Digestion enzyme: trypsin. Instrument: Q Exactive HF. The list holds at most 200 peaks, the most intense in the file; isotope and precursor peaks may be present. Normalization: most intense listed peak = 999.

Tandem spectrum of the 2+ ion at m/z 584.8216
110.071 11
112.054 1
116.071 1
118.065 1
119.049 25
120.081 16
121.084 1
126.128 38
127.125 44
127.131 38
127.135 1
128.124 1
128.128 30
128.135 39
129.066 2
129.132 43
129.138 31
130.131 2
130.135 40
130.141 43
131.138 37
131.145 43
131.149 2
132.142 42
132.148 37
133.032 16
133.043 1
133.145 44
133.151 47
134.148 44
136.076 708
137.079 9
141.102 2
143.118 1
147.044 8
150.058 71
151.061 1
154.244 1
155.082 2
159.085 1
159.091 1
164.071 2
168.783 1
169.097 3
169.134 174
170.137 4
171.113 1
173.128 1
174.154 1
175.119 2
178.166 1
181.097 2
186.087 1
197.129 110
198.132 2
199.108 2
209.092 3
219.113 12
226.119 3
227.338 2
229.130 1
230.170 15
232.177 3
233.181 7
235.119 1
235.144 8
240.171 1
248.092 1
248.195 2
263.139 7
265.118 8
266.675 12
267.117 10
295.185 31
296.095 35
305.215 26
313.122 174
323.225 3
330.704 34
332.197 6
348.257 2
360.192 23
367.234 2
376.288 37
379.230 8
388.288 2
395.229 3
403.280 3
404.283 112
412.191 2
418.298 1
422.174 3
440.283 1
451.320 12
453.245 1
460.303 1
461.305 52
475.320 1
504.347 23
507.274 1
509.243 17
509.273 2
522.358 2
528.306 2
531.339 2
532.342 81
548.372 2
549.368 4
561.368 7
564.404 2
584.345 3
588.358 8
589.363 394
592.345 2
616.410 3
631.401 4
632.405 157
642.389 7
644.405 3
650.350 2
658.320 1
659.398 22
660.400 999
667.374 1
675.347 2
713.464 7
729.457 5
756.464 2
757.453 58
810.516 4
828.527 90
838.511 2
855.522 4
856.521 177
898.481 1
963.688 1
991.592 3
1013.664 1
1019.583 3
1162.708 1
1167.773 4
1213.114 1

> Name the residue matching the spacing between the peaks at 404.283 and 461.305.
Observed 57.022, residue mass 57.021, matched to glycine (G).

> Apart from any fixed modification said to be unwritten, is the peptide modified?
Yes, it carries a TMTpro tag on the N-terminus.

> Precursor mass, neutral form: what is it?
Using (m/z − 1.00728) × 2, the mass is 1167.629 Da.

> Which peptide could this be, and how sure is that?
(+304.21)-VGAGAPVYM, probability 99%

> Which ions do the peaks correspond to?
[(660.400, "b5"), (136.076, "imm. Y"), (589.363, "b4"), (856.521, "b7"), (313.122, "y2"), (169.134, "int(PV-CO)"), (632.405, "a5"), (404.283, "b1"), (197.129, "int(PV)"), (828.527, "a7"), (532.342, "b3"), (150.058, "y1"), (757.453, "b6"), (461.305, "b2"), (133.151, "reporter ion"), (133.145, "reporter ion"), (134.148, "reporter ion"), (127.125, "reporter ion"), (131.145, "reporter ion"), (130.141, "reporter ion"), (129.132, "reporter ion"), (132.142, "reporter ion"), (130.135, "reporter ion"), (128.135, "reporter ion"), (126.128, "reporter ion"), (127.131, "reporter ion"), (132.148, "reporter ion"), (376.288, "a1"), (131.138, "reporter ion"), (129.138, "reporter ion"), (128.128, "reporter ion"), (305.215, "tag ion"), (504.347, "a3"), (360.192, "int(PVY)"), (509.243, "y4"), (137.079, "imm. Y M+1"), (235.144, "int(VY-CO)"), (642.389, "b5-H2O"), (263.139, "int(VY)"), (561.368, "a4"), (729.457, "a6"), (170.137, "int(PV-CO) M+1"), (226.119, "int(GAP)"), (1019.583, "b8"), (991.592, "a8"), (169.097, "int(AP)"), (129.066, "int(GA)"), (838.511, "b7-H2O"), (141.102, "int(AP-CO)"), (131.149, "reporter ion"), (412.191, "y3"), (198.132, "int(PV) M+1"), (130.131, "reporter ion"), (128.124, "reporter ion"), (127.135, "reporter ion"), (186.087, "int(GAG)"), (151.061, "y1 M+1")]

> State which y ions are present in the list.
y1, y2, y3 and y4.

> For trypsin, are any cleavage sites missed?
Missed sites: 0.

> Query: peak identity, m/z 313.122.
Assignment for m/z 313.122: y2, i.e. the last 2 residues (YM), charge 1+.